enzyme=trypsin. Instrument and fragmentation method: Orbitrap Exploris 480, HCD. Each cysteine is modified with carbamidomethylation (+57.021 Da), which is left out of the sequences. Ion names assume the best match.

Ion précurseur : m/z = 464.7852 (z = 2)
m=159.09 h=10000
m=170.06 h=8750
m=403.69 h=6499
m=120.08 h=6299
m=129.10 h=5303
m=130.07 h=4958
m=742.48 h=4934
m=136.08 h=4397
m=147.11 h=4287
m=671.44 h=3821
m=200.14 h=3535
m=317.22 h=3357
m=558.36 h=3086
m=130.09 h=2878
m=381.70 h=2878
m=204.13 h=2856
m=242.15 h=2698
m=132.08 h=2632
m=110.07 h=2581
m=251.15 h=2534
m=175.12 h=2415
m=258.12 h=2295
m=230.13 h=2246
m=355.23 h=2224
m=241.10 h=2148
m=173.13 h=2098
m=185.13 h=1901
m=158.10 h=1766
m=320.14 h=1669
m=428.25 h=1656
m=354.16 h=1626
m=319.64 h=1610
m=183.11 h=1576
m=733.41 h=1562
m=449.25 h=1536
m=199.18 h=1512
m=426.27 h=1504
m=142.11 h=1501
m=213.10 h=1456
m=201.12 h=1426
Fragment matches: y1 = 147.11; y2 = 204.13; y3 = 317.22; y5 = 558.36; y6 = 671.44; y7 = 742.48; b2 = 258.12; y1-H2O = 129.10; y1-NH3 = 130.09; y4-NH3 = 428.25; a2 = 230.13; int LLQ = 355.23; int ALLQ = 426.27; immonium W = 159.09
Candidate: WALLQLGK
ID confidence: 0.99
Modified residues: none
Elemental formula: C45H73N11O10
Monoisotopic mass: 927.5542 Da
Error: +1.8 ppm
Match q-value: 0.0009
Neutral mass: 927.556 Da